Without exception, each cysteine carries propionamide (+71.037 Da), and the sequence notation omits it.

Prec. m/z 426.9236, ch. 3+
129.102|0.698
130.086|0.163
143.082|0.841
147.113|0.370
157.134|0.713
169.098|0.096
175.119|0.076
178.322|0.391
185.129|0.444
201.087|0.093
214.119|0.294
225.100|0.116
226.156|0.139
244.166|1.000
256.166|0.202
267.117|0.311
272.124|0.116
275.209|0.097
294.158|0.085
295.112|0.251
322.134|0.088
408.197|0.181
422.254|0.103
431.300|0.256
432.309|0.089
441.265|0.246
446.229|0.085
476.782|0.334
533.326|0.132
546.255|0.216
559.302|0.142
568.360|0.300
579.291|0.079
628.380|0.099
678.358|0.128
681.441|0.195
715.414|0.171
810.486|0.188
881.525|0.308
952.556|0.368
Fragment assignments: {"129.102": "y1-H2O", "130.086": "y1-NH3", "143.082": "b2", "147.113": "y1", "157.134": "internal-AL-CO", "185.129": "internal-AL", "201.087": "internal-AE", "214.119": "b3", "256.166": "internal-AAL", "272.124": "internal-AAE", "275.209": "y2", "294.158": "internal-HGV", "422.254": "internal-HGVK", "431.300": "y4", "441.265": "y8++", "476.782": "y9++", "533.326": "y10++", "568.360": "y5", "681.441": "y6", "810.486": "y7", "881.525": "y8", "952.556": "y9"}
Peptide: AAALAAEIHGVKK, 99%
Elemental formula: C57H99N17O16
Precursor mass error: +2.7 ppm
Explained intensity: 64%
Residues the ladder does not order: G10-V11

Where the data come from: Sample details: organism: Arabidopsis thaliana; material: recombinant DMC1 protein purified from Escherichia coli; treatment: in vitro ubiquitination assay. Protein digestion was performed with trypsin. These spectra were measured on Orbitrap Fusion Lumos.